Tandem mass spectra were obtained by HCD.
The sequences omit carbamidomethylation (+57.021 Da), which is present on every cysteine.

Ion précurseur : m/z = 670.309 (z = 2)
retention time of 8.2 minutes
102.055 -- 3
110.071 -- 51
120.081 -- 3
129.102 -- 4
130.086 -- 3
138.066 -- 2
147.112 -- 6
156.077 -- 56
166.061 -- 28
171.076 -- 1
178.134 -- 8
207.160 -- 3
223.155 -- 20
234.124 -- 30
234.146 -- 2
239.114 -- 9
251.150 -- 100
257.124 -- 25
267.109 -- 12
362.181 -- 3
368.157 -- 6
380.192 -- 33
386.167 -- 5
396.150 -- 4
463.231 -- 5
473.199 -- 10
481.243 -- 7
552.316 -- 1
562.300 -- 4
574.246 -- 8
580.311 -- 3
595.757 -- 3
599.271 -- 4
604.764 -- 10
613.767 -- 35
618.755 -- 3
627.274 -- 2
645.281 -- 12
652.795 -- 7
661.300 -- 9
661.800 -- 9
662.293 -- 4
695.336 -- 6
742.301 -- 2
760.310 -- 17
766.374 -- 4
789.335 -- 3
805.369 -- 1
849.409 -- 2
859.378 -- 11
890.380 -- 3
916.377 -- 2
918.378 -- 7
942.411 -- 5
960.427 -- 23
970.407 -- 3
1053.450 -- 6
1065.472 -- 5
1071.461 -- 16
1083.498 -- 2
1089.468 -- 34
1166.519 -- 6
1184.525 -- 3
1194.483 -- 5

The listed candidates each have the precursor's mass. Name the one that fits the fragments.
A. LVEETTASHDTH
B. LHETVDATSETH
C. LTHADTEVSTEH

Candidate B.

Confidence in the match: 99%
Annotation: 102.055 = E immonium | 110.071 = H immonium | 138.066 = y1-H2O+ | 156.077 = y1+ | 223.155 = a2+ | 239.114 = y2-H2O+ | 251.150 = b2+ | 257.124 = y2+ | 267.109 = int. HE | 362.181 = b3-H2O+ | 368.157 = y3-H2O+ | 380.192 = b3+ | 386.167 = y3+ | 463.231 = b4-H2O+ | 473.199 = y4+ | 481.243 = b4+ | 552.316 = a5+ | 562.300 = b5-H2O+ | 574.246 = y5+ | 580.311 = b5+ | 604.764 = y11-H2O++ | 613.767 = y11++ | 627.274 = y6-H2O+ | 645.281 = y6+ | 661.300 = parent-H2O++ | 661.800 = parent-NH3++ | 695.336 = b6+ | 742.301 = y7-H2O+ | 760.310 = y7+ | 766.374 = b7+ | 849.409 = b8-H2O+ | 859.378 = y8+ | 942.411 = y9-H2O+ | 960.427 = y9+ | 1071.461 = y10-H2O+ | 1083.498 = b10+ | 1089.468 = y10+